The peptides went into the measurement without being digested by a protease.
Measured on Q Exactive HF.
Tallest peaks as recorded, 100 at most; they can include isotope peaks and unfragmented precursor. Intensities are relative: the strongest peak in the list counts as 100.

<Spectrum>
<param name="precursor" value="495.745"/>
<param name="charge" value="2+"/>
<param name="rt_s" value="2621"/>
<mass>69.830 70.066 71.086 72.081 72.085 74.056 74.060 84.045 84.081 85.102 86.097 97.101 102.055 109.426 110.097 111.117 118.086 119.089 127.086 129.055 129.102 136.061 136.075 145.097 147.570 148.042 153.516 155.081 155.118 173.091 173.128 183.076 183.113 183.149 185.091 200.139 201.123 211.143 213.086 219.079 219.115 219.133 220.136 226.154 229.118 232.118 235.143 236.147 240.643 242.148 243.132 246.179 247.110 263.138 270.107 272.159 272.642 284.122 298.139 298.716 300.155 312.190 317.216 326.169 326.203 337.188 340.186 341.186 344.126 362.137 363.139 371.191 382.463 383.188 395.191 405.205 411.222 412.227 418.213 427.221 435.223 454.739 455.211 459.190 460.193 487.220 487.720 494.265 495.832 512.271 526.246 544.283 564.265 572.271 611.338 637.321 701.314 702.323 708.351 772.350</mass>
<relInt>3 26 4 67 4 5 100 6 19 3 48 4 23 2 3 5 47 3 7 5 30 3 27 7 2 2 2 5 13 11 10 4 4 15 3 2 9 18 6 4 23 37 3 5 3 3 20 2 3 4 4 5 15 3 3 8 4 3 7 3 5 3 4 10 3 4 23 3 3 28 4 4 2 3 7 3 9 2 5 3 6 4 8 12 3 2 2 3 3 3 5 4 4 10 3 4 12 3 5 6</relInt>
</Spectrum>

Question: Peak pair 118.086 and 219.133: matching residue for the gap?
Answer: That is a gap of 101.047, so it matches threonine (T) (residue mass 101.048).

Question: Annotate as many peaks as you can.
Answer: 118.086 is y1 +V, 219.133 is y2 +T, 247.110 is b2 +M[Oxidation]V, 362.137 is b3 +D, 459.190 is b4 +P, 572.271 is b5 +L, 701.314 is b6 +E, 772.350 is b7 +A, 201.123 is y2-H2O, 272.159 is y3-H2O, 611.338 is y6-H2O, 183.113 is b2-CH4SO, 298.139 is b3-CH4SO, 344.126 is b3-H2O, 395.191 is b4-CH4SO, 637.321 is b6-CH4SO, 708.351 is b7-CH4SO, 219.115 is a2, 326.169 is int. DPL, 340.186 is int. PLE, 411.222 is int. PLEA, 455.211 is int. DPLE, 512.271 is int. PLEAT, 70.066 is P immonium, 72.081 is V immonium, 74.060 is T immonium, 84.045 is E-H2O immonium, 86.097 is L/I immonium, 102.055 is E immonium, 119.089 is y1 M+1, 220.136 is y2 M+1, 341.186 is int. PLE M+1, 363.139 is b3 M+1, 412.227 is int. PLEA M+1, 460.193 is b4 M+1, 702.323 is b6 M+1

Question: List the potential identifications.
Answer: M[Oxidation]VDPLEATV
Confidence: very high, 99%

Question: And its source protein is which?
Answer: Adhesion G protein-coupled receptor F5 (ADGRF5, Q8IZF2), residues 572 to 580.

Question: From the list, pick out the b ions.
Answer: b2, b3, b4, b5, b6 and b7.

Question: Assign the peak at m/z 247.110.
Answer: You are looking at b2 at m/z 247.110, which corresponds to the first 2 residues (MV), charge 1+.

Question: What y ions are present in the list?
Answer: y1 and y2.